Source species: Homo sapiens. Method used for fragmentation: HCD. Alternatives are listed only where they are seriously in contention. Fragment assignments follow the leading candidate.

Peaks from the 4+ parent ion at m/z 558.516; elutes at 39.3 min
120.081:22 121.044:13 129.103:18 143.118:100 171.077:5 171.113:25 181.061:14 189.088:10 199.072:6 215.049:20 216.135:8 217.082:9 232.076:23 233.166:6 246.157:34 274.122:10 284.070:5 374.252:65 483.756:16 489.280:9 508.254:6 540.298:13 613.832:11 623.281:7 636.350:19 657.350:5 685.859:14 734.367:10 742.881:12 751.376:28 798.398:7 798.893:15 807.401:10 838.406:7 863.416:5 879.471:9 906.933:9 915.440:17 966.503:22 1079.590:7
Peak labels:
y3 +ARK: 374.252
y4 +D: 489.280
y5 +F: 636.350
y6 +D: 751.376
y7 +K: 879.471
y8 +S: 966.503
y8^2: 483.756
y9 +L: 1079.590
y9^2: 540.298
y10^2 +F: 613.832
y11^2 +S: 657.350
y12^2 +G: 685.859
y13^2 +N: 742.881
y14^2 +E: 807.401
y16^2 +SE: 915.440
b2 +IC(+57.02): 274.122
y1-H2O: 129.103
y13-NH3^2: 734.367
y14-H2O^2: 798.398
y14-NH3^2: 798.893
y15-NH3^2: 863.416
y16-NH3^2: 906.933
internal SE-CO: 189.088
internal SE-H2O: 199.072
internal SK: 216.135
internal SE: 217.082
imm F: 120.081
Sequence: IC(+57.02)QSEENGSFLSKDFDARK
Confidence: confident, 99%
Competing matches: none
PTMs: carbamidomethylation on C2; Bond coverage: 14 of 18; Precursor neutral mass: 2230.035 Da; Stretches of unproven order: I1-C2, S4-E5, A17-K19